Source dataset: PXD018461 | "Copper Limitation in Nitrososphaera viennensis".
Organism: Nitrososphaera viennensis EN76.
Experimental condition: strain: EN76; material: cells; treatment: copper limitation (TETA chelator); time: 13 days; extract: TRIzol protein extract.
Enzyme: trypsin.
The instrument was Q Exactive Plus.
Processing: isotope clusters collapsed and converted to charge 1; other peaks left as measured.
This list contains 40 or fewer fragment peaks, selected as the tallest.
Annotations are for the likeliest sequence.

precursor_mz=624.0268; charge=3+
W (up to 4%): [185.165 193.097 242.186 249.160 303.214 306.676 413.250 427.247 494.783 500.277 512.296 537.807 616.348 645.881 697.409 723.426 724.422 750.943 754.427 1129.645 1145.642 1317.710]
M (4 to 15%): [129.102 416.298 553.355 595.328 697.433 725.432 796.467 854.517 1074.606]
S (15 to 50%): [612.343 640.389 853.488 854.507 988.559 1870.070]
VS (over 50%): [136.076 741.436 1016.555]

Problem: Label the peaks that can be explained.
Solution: 303.214 is y2; 416.298 is y3; 553.355 is y4; 640.389 is y5; 741.436 is y6; 854.517 is y7; 1074.606 is y9; 537.807 is y9++; 1145.642 is y10; 612.343 is b5; 306.676 is b5++; 725.432 is b6; 796.467 is b7; 853.488 is b8; 427.247 is b8++; 1016.555 is b9; 1129.645 is b10; 1317.710 is b12; 129.102 is y1-H2O; 723.426 is y6-H2O; 185.165 is a2; 697.433 is a6; 988.559 is a9; 1870.070 is prec; 136.076 is imm Y

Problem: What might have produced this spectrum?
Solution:
- VLRNELAGYITSHLRK (99%)

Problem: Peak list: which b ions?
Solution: b5, b6, b7, b8, b9, b10 and b12.